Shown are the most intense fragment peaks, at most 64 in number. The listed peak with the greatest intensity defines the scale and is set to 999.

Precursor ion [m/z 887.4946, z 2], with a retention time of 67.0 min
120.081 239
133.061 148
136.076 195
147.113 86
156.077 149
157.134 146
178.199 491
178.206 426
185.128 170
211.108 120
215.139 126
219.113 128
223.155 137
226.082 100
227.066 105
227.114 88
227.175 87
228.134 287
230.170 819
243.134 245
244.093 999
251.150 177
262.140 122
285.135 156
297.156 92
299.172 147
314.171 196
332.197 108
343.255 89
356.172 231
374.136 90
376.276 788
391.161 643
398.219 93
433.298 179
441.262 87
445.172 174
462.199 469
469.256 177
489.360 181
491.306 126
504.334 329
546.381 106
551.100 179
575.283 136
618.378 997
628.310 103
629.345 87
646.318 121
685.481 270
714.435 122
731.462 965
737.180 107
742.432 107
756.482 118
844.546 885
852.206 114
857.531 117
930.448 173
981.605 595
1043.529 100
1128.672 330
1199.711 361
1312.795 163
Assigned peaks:
376.276	y1
504.334	y2
618.378	y3
731.462	y4
844.546	y5
981.605	y6
491.306	y6^2
1128.672	y7
1199.711	y8
1312.795	y9
244.093	b2
391.161	b3
462.199	b4
575.283	b5
646.318	b6
930.448	b8
1043.529	b9
714.435	y4-17
226.082	b2-18
227.066	b2-17
374.136	b3-17
445.172	b4-17
628.310	b6-18
157.134	AL-28 internal
185.128	AL internal
219.113	FA internal
223.155	HL-28 internal
227.175	LI internal
228.134	IN internal
251.150	HL internal
285.135	FH internal
332.197	FAL internal
356.172	AFH internal
398.219	FHL internal
469.256	LAFH internal
120.081	imm(F)
230.170	intact tag
First choice: DQFALAFHLINQK[+229.1629], almost certain, 99%
Elemental formula: C80[13C]4H129N20[15N]O21
Share of listed intensity explained: 73%
Cleavages seen: 11 of 12
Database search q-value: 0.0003
Protein match: Epidermal growth factor receptor substrate 15 (Eps15, P42567)
Organism: Mus musculus
Order not shown by the fragments: D1-Q2

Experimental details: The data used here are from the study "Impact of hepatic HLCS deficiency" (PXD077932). Species: Mus musculus. For digestion, trypsin was used. Acquired on Orbitrap Fusion Lumos with HCD.